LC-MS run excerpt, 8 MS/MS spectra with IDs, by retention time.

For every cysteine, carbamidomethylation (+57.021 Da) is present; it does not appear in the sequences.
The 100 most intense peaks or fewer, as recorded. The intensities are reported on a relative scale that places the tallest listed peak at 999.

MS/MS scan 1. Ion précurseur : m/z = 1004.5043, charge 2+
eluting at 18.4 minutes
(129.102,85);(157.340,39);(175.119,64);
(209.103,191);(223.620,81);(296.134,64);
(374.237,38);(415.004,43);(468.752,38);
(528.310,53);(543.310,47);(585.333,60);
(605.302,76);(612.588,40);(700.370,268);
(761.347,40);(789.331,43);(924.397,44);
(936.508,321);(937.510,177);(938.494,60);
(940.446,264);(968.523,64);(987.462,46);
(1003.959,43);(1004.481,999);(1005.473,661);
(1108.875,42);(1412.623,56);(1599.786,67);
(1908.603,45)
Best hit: AHSITSEKDAGPQTGPGAGVK
ID confidence: 90%
Close rivals: -
Source protein: BTB/POZ domain-containing protein KCTD19 (Kctd19, Q562E2)
Fragment matches: 129.102 is y1-18 | 209.103 is b2 | 296.134 is b3 | 374.237 is y4 | 528.310 is y6 | 585.333 is y7 | 1599.786 is y17

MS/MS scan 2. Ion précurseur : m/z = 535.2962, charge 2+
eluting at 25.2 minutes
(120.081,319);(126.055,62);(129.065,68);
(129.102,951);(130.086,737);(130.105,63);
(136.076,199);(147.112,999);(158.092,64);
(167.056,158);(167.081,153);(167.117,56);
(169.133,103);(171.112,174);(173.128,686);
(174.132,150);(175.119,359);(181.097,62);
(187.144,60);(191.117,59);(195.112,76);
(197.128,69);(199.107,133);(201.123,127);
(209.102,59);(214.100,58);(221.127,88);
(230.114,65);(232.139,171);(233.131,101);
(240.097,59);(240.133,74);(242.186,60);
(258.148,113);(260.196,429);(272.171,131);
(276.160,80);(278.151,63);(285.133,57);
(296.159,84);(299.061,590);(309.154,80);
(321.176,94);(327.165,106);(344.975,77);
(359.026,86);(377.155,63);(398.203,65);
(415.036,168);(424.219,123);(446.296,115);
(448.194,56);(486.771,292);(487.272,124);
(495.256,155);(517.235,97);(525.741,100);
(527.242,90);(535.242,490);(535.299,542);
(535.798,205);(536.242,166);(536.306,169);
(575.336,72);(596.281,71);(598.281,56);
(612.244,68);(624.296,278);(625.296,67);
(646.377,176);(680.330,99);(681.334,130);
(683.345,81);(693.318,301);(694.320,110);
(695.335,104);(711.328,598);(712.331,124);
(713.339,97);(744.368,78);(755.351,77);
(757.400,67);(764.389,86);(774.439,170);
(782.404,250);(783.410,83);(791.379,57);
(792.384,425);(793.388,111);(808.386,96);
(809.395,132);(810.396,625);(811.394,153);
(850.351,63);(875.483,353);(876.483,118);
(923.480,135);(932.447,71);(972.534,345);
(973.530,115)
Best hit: PPTQAESVIK
ID confidence: 99%
Close rivals: -
Source protein: Cilia- and flagella-associated protein 206 (Cfap206, Q6PE87)
Fragment matches: 129.102 is y1-18 | 130.086 is y1-17 | 130.105 is y1-18+i | 147.112 is y1 | 167.117 is a2 | 171.112 is internal-PT-28 | 181.097 is internal-PT-18 | 195.112 is b2 | 199.107 is internal-PT | 230.114 is internal-TQ | 242.186 is y2-18 | 260.196 is y2 | 278.151 is b3-18 | 296.159 is b3 | 309.154 is internal-PTQ-18 | 327.165 is internal-PTQ | 398.203 is internal-PTQA | 424.219 is b4 | 446.296 is y4 | 486.771 is y9^2 | 487.272 is y9^2+i | 495.256 is b5 | 527.242 is internal-PTQAE | 535.299 is precursor^2 | 535.798 is precursor^2+i | 575.336 is y5 | 624.296 is b6 | 625.296 is b6+i | 646.377 is y6 | 693.318 is b7-18 | 694.320 is b7-18+i | 711.328 is b7 | 712.331 is b7+i | 713.339 is b7+2i | 757.400 is y7-17 | 774.439 is y7 | 782.404 is a8 | 783.410 is a8+i | 792.384 is b8-18 | 793.388 is b8-18+i | 810.396 is b8 | 811.394 is b8+i | 875.483 is y8 | 876.483 is y8+i | 923.480 is b9 | 972.534 is y9 | 973.530 is y9+i

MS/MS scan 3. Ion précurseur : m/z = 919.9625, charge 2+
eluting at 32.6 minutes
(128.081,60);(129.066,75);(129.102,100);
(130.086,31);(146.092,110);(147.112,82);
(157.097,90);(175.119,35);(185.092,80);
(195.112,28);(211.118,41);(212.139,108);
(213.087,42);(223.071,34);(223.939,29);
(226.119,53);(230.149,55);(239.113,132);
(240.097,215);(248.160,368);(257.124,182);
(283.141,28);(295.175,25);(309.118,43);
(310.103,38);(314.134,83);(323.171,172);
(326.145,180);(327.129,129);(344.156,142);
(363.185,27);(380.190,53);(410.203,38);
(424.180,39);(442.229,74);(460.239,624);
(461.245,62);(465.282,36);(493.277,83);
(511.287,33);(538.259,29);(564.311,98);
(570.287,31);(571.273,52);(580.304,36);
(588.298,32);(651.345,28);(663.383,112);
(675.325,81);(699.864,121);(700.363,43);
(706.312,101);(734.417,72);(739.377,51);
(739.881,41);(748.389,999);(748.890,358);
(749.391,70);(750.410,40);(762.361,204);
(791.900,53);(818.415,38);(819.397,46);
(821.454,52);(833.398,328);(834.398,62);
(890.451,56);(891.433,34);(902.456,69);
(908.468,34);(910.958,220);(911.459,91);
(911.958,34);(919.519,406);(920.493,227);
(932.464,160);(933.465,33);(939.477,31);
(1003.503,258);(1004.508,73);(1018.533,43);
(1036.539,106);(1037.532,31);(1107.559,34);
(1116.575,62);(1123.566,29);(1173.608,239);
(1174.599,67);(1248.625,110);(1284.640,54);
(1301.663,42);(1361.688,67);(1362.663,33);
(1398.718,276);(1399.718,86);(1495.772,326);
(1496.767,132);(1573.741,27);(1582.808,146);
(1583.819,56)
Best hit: QQSPPQGLAVASSQPDTK
ID confidence: 99%
Close rivals: -
Source protein: Testis-expressed protein 22 (Tex22, Q9D9U4)
Fragment matches: 129.102 is y1-18 | 130.086 is y1-17 | 147.112 is y1 | 157.097 is internal-SP-28 | 185.092 is internal-SP | 195.112 is internal-PP | 213.087 is internal-PD | 226.119 is internal-PQ | 230.149 is y2-18 | 239.113 is b2-18 | 240.097 is b2-17 | 248.160 is y2 | 257.124 is b2 | 283.141 is internal-PQG | 314.134 is internal-PDT | 323.171 is internal-PPQ | 326.145 is b3-18 | 327.129 is b3-17 | 344.156 is b3 | 363.185 is y3 | 380.190 is internal-PPQG | 410.203 is internal-QSPP | 424.180 is b4-17 | 442.229 is y4-18 | 460.239 is y4 | 461.245 is y4+i | 493.277 is internal-PPQGL | 538.259 is b5 | 564.311 is internal-PPQGLA | 570.287 is y5-18 | 571.273 is y5-17 | 588.298 is y5 | 675.325 is y6 | 699.864 is y14^2 | 700.363 is y14^2+i | 706.312 is b7-17 | 739.377 is y15-18^2 | 739.881 is y15-18^2+i | 748.389 is y15^2 | 748.890 is y15^2+i | 749.391 is y15^2+2i | 762.361 is y7 | 791.900 is y16^2 | 818.415 is b8-18 | 819.397 is b8-17 | 833.398 is y8 | 834.398 is y8+i | 910.958 is precursor-18^2 | 911.459 is precursor-18^2+i | 911.958 is precursor-18^2+2i | 932.464 is y9 | 933.465 is y9+i | 1003.503 is y10 | 1004.508 is y10+i | 1173.608 is y12 | 1284.640 is y13-17 | 1301.663 is y13 | 1361.688 is b14-18 | 1362.663 is b14-17 | 1398.718 is y14 | 1399.718 is y14+i | 1495.772 is y15 | 1496.767 is y15+i | 1582.808 is y16 | 1583.819 is y16+i

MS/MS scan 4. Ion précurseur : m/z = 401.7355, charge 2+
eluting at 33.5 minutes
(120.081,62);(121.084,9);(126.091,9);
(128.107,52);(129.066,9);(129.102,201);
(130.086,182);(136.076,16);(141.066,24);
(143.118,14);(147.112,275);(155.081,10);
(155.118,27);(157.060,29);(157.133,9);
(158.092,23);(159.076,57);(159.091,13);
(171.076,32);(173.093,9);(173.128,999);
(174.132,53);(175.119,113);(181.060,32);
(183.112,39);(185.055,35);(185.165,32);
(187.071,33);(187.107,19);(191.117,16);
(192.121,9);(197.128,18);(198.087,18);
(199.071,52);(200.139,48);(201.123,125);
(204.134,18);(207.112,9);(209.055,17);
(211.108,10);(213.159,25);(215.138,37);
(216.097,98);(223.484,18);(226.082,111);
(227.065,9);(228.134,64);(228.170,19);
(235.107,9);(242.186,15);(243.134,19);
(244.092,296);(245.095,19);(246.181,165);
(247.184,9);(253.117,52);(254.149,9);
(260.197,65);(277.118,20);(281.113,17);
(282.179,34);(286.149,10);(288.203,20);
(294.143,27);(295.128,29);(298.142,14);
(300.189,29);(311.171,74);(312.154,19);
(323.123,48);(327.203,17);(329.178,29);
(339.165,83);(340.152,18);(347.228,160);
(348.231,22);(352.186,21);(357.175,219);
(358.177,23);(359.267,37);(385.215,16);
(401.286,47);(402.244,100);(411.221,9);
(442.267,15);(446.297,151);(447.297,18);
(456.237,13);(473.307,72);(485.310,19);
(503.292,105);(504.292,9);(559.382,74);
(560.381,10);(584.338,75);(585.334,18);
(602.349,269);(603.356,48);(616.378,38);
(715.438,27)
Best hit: SLENIVK
ID confidence: 99%
Close rivals: -
Source protein: Telomere-associated protein RIF1 (Rif1, Q6PR54)
Fragment matches: 129.102 is y1-18 | 130.086 is y1-17 | 147.112 is y1 | 173.128 is a2 | 174.132 is a2+i | 183.112 is b2-18 | 185.165 is internal-IV-28 | 200.139 is internal-NI-28 | 201.123 is b2 | 213.159 is internal-IV | 215.138 is internal-LE-28 | 216.097 is internal-EN-28 | 226.082 is internal-EN-18 | 228.134 is internal-NI | 228.170 is y2-18 | 243.134 is internal-LE | 244.092 is internal-EN | 245.095 is internal-EN+i | 246.181 is y2 | 247.184 is y2+i | 312.154 is b3-18 | 327.203 is internal-NIV | 339.165 is internal-LEN-18 | 357.175 is internal-LEN | 358.177 is internal-LEN+i | 359.267 is y3 | 473.307 is y4 | 584.338 is y5-18 | 602.349 is y5 | 603.356 is y5+i | 715.438 is y6

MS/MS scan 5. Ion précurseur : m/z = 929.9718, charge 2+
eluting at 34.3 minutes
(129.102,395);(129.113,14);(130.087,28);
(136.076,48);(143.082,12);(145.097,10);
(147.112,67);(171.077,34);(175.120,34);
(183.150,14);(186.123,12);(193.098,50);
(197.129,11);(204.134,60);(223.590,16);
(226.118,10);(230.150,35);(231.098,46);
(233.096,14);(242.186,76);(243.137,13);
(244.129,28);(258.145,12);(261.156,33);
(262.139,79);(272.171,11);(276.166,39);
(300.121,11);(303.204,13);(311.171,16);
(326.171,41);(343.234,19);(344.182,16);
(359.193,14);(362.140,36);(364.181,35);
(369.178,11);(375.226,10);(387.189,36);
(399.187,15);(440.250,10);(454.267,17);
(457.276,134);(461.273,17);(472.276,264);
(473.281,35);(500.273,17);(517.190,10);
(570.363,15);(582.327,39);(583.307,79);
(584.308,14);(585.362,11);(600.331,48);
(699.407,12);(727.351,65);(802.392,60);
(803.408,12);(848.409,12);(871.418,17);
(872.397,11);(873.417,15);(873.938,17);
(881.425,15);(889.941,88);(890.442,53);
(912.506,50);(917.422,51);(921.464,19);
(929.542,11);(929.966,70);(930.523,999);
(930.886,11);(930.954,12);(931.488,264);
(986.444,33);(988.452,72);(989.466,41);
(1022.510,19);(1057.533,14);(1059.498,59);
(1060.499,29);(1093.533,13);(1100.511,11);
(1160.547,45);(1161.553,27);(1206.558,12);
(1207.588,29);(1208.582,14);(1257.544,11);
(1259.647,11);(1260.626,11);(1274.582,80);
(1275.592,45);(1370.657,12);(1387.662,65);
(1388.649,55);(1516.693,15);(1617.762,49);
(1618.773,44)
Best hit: IKTELNTAADSDQPLDK
ID confidence: 99%
Close rivals: -
Source protein: PAX3- and PAX7-binding protein 1 (Paxbp1, P58501)
Fragment matches: 129.102 is y1-18 | 130.087 is y1-17 | 143.082 is internal-AA | 147.112 is y1 | 226.118 is internal-QP | 230.150 is internal-KT | 231.098 is internal-TE | 242.186 is b2 | 244.129 is y2-18 | 262.139 is y2 | 326.171 is internal-PLD | 343.234 is b3 | 344.182 is internal-TEL | 359.193 is internal-KTE | 375.226 is y3 | 454.267 is b4-18 | 472.276 is b4 | 473.281 is b4+i | 582.327 is y5-18 | 583.307 is y5-17 | 584.308 is y5-17+i | 585.362 is b5 | 600.331 is y5 | 699.407 is b6 | 802.392 is y7 | 848.409 is b16-17^2 | 873.417 is y16^2 | 917.422 is y8 | 921.464 is precursor-17^2 | 929.966 is precursor^2 | 988.452 is y9 | 1057.533 is b10 | 1059.498 is y10 | 1060.499 is y10+i | 1160.547 is y11 | 1161.553 is y11+i | 1257.544 is y12-17 | 1274.582 is y12 | 1275.592 is y12+i | 1370.657 is b13-17 | 1387.662 is b13 | 1516.693 is y14 | 1617.762 is y15 | 1618.773 is y15+i

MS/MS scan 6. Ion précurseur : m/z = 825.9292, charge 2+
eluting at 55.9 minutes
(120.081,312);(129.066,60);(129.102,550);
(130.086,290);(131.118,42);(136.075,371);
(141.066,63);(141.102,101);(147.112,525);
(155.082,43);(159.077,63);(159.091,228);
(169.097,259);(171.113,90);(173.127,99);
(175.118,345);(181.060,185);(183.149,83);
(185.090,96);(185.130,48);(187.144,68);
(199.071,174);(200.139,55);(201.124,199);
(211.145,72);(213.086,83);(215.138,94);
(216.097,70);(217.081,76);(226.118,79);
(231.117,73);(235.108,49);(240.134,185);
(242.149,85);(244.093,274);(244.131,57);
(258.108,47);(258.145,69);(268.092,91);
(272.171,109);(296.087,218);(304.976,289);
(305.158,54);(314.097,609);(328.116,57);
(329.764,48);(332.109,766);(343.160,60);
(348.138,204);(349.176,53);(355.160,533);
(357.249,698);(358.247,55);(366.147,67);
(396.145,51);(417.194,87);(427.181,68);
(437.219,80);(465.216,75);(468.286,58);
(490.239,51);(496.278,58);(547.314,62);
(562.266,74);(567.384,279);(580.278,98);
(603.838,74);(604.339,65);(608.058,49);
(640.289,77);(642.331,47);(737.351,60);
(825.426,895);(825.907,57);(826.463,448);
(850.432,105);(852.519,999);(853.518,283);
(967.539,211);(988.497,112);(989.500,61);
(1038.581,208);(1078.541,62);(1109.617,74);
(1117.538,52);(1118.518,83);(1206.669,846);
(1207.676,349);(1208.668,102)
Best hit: ESDLPAADPSTPIPLK
ID confidence: 99%
Close rivals: -
Source protein: Erythroid differentiation-related factor 1 (Edrf1, Q6GQV7)
Fragment matches: 129.102 is y1-18 | 130.086 is y1-17 | 141.102 is internal-PA-28 | 147.112 is y1 | 169.097 is internal-PA | 183.149 is internal-LP-28 | 185.090 is internal-PS | 199.071 is b2-18 | 211.145 is internal-LP | 213.086 is internal-DP | 217.081 is b2 | 240.134 is internal-PAA | 258.108 is internal-AAD | 314.097 is b3-18 | 332.109 is b3 | 355.160 is internal-PAAD | 357.249 is y3 | 427.181 is b4-18 | 496.278 is internal-PSTPI | 567.384 is y5 | 603.838 is y12^2 | 604.339 is y12^2+i | 852.519 is y8 | 853.518 is y8+i | 967.539 is y9 | 1038.581 is y10 | 1109.617 is y11 | 1206.669 is y12 | 1207.676 is y12+i

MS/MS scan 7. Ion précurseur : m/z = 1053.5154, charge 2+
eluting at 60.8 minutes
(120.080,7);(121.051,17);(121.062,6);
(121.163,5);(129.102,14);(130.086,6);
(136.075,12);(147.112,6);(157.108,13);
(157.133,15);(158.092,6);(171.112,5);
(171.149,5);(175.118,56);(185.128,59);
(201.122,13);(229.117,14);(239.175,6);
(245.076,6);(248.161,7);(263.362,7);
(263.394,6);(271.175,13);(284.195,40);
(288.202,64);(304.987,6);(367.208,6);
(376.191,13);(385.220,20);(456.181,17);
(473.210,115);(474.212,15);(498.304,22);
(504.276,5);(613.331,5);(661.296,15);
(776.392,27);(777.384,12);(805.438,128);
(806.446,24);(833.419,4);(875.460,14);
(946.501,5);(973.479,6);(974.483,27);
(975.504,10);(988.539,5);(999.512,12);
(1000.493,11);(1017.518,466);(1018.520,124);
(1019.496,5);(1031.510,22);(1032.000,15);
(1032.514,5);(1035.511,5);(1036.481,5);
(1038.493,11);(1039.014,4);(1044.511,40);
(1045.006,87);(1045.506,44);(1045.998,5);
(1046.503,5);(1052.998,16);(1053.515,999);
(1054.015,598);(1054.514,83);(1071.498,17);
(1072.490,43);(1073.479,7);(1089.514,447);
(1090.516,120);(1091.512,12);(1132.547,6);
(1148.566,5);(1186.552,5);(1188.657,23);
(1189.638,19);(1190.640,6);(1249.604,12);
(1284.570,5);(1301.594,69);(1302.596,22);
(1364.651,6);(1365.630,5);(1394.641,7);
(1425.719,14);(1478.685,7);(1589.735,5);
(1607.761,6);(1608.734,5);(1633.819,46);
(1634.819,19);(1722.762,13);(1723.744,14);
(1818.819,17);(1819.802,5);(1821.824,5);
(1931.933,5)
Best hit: RGSGDTSSLIDPDTSLSELR
ID confidence: 90%
Close rivals: -
Source protein: Leucine-rich repeat flightless-interacting protein 2 (Lrrfip2, Q91WK0)
Fragment matches: 157.108 is y1-18 | 158.092 is y1-17 | 175.118 is y1 | 201.122 is internal-SL | 229.117 is internal-ID | 271.175 is y2-17 | 288.202 is y2 | 456.181 is b5-17 | 473.210 is b5 | 474.212 is b5+i | 504.276 is y4 | 661.296 is b7 | 805.438 is y7 | 806.446 is y7+i | 974.483 is b10 | 999.512 is y9-18 | 1000.493 is y9-17 | 1017.518 is y9 | 1018.520 is y9+i | 1044.511 is precursor-18^2 | 1045.006 is precursor-17^2 | 1045.506 is precursor-17^2+i | 1053.515 is precursor^2 | 1054.015 is precursor^2+i | 1054.514 is precursor^2+2i | 1071.498 is b11-18 | 1072.490 is b11-17 | 1089.514 is b11 | 1090.516 is b11+i | 1091.512 is b11+2i | 1132.547 is y10 | 1186.552 is b12 | 1284.570 is b13-17 | 1301.594 is b13 | 1302.596 is b13+i | 1633.819 is y15 | 1634.819 is y15+i | 1818.819 is b18 | 1931.933 is b19

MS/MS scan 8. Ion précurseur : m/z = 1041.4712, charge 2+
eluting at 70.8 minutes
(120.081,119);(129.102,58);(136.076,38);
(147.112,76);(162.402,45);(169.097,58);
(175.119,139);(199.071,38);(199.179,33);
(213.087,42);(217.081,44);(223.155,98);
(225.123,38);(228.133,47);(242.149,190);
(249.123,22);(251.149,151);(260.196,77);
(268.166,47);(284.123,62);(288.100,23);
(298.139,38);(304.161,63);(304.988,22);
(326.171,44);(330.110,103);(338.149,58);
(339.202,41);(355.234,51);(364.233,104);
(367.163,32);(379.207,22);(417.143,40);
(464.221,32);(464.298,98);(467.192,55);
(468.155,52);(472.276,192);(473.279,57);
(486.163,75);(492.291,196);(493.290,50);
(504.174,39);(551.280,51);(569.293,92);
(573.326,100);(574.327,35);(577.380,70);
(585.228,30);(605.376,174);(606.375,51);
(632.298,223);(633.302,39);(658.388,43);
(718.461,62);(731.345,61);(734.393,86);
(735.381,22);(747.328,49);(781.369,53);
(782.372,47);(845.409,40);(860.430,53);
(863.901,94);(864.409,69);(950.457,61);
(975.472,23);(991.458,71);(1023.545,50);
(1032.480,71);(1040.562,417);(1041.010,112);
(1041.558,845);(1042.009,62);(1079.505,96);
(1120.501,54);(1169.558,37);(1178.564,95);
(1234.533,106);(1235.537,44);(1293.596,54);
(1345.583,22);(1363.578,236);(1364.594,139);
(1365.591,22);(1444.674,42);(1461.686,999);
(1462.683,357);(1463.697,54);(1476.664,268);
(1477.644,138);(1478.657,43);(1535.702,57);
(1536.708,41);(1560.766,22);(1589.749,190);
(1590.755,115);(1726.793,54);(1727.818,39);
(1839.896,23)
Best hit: ESMSSVPADVETDESVLMR
ID confidence: 99%
Close rivals: -
Source protein: Histone RNA hairpin-binding protein (Slbp, P97440)
Fragment matches: 175.119 is y1 | 199.071 is b2-18 | 217.081 is b2 | 268.166 is internal-VPA | 284.123 is internal-PAD | 330.110 is b3-18 | 417.143 is b4-18 | 504.174 is b5-18 | 731.345 is y13^2 | 950.457 is y8 | 1079.505 is y9 | 1178.564 is y10 | 1293.596 is y11 | 1461.686 is y13 | 1462.683 is y13+i | 1463.697 is y13+2i | 1560.766 is y14

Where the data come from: Source species: Mus musculus. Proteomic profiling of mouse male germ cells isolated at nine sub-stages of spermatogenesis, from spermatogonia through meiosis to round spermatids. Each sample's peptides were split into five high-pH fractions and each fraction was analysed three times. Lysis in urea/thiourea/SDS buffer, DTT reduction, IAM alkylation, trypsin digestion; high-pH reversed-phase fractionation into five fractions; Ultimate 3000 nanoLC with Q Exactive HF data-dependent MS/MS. The sample: material: male germ cells; time: round spermatids; fraction: fraction 1. Protease for the digest: trypsin. These are HCD spectra acquired on Q Exactive HF.